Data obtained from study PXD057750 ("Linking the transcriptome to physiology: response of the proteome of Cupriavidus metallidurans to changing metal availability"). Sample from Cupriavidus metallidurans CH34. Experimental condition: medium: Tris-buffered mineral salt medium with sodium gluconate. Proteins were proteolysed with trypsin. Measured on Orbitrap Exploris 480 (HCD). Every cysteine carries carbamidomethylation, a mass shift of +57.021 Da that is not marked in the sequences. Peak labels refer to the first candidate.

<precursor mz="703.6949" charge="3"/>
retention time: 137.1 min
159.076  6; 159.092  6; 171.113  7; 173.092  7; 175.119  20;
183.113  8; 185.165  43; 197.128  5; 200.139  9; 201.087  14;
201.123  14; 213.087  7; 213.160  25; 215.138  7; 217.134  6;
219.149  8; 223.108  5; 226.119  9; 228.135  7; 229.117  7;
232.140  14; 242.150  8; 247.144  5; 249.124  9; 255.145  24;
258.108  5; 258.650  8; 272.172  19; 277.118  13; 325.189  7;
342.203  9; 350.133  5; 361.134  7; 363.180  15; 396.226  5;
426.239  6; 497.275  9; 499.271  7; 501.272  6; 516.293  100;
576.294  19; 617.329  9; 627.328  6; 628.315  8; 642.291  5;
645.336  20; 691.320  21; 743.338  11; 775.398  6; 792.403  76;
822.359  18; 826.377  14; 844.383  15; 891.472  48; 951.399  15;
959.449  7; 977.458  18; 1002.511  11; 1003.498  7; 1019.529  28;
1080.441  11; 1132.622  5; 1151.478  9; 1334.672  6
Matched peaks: 159.076 -> internal SA | 173.092 -> internal EA-CO | 175.119 -> y1 | 185.165 -> a2 | 200.139 -> internal QV-CO | 201.087 -> internal EA | 201.123 -> internal VE-CO | 213.160 -> b2 | 219.149 -> internal VF-CO | 228.135 -> internal QV | 229.117 -> internal VE | 242.150 -> internal IQ | 247.144 -> internal VF | 249.124 -> internal FE-CO | 255.145 -> y2-NH3 | 258.108 -> internal EAG | 258.650 -> y4²⁺ | 272.172 -> y2 | 277.118 -> internal FE | 342.203 -> b3 | 361.134 -> internal SASD | 499.271 -> y4-NH3 | 516.293 -> y4 | 617.329 -> b6 | 627.328 -> y5-H2O | 628.315 -> y5-NH3 | 645.336 -> y5 | 775.398 -> b8 | 792.403 -> y6 | 891.472 -> y7 | 959.449 -> b10-H2O | 977.458 -> b10 | 1002.511 -> y8-NH3 | 1019.529 -> y8 | 1132.622 -> y9 | 1334.672 -> y11
Top hit: LVEAGFSASDIQVFEPFPR
Certainty: near certain
Could also be: n/a
Chemical formula: C98H145N23O29
Monoisotopic mass: 2108.0579 Da
Precursor mass error: +2.4 ppm
Matched intensity: 69%
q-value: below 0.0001
Source protein: Peptidase M20 dimerisation domain-containing protein (Rmet_3665, Q1LH39)
Organism: Cupriavidus metallidurans
Observed mass: 2108.063 Da
Stretches of unproven order: L1-V2, A4-F6, S7-A8, S9-D10, P16-F17
Probably co-isolated: TPQVAMDTLAEEMDNVMGR, charge 3, m/z 703.32; its peaks: 232.140 -> y2 | 363.180 -> y3 | 497.275 -> b5 | 576.294 -> y5 | 691.320 -> y6 | 743.338 -> b7 | 822.359 -> y7 | 844.383 -> b8 | 951.399 -> y8 | 1080.441 -> y9 | 1151.478 -> y10